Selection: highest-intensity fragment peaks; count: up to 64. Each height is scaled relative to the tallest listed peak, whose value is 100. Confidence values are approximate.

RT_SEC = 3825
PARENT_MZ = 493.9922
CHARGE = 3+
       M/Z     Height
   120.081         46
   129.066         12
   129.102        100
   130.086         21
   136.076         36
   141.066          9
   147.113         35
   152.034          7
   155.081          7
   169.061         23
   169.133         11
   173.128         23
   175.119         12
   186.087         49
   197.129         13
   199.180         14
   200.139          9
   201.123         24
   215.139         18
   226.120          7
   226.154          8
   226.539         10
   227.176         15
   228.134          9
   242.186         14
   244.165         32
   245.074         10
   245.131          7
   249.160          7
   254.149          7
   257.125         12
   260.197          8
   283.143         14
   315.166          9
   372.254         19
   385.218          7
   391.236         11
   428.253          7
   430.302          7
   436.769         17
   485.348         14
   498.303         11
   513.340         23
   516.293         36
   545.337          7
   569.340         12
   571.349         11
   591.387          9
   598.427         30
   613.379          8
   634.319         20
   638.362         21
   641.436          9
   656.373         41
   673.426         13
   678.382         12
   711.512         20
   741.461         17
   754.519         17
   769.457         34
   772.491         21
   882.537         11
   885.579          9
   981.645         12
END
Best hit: RVELASIILLKPK
Conf.: 0.99
Explained intensity: 41% | Backbone bonds with an ion: 9 of 12 | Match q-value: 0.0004 | Order not fixed by the main ion series: R1-E3, L10-K11
Assignments:
| m/z | ion |
|---|---|
| 120.081 | b2-NH3^2 |
| 129.102 | y1-H2O |
| 130.086 | y1-NH3 |
| 147.113 | y1 |
| 226.154 | y2-H2O |
| 244.165 | y2 |
| 385.218 | b3 |
| 485.348 | y4 |
| 498.303 | b4 |
| 569.340 | b5 |
| 598.427 | y5 |
| 638.362 | b6-H2O |
| 656.373 | b6 |
| 711.512 | y6 |
| 741.461 | a7 |
| 769.457 | b7 |
| 882.537 | b8 |

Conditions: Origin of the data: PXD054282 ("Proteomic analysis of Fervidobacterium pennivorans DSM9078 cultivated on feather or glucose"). The sample was prepared from Fervidobacterium pennivorans DSM 9078. Recorded for this sample: strain: DSM 9078; genome: CP003260. The proteins underwent trypsin digestion. The mass spectrometer was Orbitrap Exploris 480.